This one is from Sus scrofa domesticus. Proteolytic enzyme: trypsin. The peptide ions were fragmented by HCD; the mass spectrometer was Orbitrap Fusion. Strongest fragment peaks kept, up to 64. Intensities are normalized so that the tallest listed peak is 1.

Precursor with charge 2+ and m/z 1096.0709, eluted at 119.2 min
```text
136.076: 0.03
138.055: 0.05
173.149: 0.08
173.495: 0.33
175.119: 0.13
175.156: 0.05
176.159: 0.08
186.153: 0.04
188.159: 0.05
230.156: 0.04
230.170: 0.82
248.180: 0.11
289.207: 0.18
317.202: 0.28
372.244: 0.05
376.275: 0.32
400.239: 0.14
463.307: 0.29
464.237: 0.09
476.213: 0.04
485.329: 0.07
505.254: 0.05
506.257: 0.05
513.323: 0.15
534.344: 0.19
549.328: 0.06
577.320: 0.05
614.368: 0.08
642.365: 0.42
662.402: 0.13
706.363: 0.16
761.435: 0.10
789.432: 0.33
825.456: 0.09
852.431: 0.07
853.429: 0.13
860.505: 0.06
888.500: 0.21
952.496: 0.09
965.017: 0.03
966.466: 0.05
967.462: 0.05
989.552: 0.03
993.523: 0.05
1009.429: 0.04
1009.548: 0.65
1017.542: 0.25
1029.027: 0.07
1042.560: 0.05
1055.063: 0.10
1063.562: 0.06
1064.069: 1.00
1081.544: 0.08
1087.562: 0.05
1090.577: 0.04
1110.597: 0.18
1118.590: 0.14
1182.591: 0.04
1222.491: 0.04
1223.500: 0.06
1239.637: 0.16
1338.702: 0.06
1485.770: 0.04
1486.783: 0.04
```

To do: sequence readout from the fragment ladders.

Precursor m/z 1096.0709 at 2+ works out to 2190.127 Da neutral mass.

We read the y series from the C-terminus, starting from water plus a proton (19.018):
y1 376.275: +357.257 = K(+229.16)
y2 463.307: +87.032 = S
y3 534.344: +71.037 = A
y4 662.402: +128.058 = Q
y? 1009.548: +347.146 = an unassigned stretch
y? 1110.597: +101.049 = T
y? 1239.637: +129.040 = E
y? 1338.702: +99.065 = V
y? 1485.770: +147.068 = F
Subtracting the last y ion from MH+: 705.36 = an unassigned stretch

b-ion series, N-terminus onward, starting at 1.007 (a proton):
b1 317.202: +316.195 = S with the terminal +229.16
b2 464.237: +147.035 = M(+15.99)
b3 577.320: +113.083 = L/I
b4 706.363: +129.043 = E
b5 853.429: +147.066 = F
b6 952.496: +99.067 = V
b7 1081.544: +129.048 = E
b8 1182.591: +101.047 = T

Together the steps give [TMT6plex]-SM[Oxidation]LEFVET[gap 347.146]QASK[TMT6plex], with each open stretch written as its mass. L = Leu or Ile.

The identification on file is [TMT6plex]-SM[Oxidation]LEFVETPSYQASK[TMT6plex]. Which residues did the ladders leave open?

Gap 347.146 -> PSY (347.148)
The peptide's calculated mass is 2190.128 Da.

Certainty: 99%
Annotation:
mz,ion
376.275,y1
463.307,y2
534.344,y3
662.402,y4
1009.548,y7
1110.597,y8
1239.637,y9
1338.702,y10
1485.770,y11
317.202,b1
464.237,b2
577.320,b3
706.363,b4
853.429,b5
952.496,b6
1081.544,b7
1182.591,b8
400.239,b2-CH4SO
513.323,b3-CH4SO
642.365,b4-CH4SO
789.432,b5-CH4SO
888.500,b6-CH4SO
1017.542,b7-CH4SO
1118.590,b8-CH4SO
289.207,a1
549.328,a3
1064.069,p-CH4SO++
1087.562,p-NH3++
476.213,internal PSYQ
136.076,immonium Y
230.170,tag ion
1486.783,y11 13C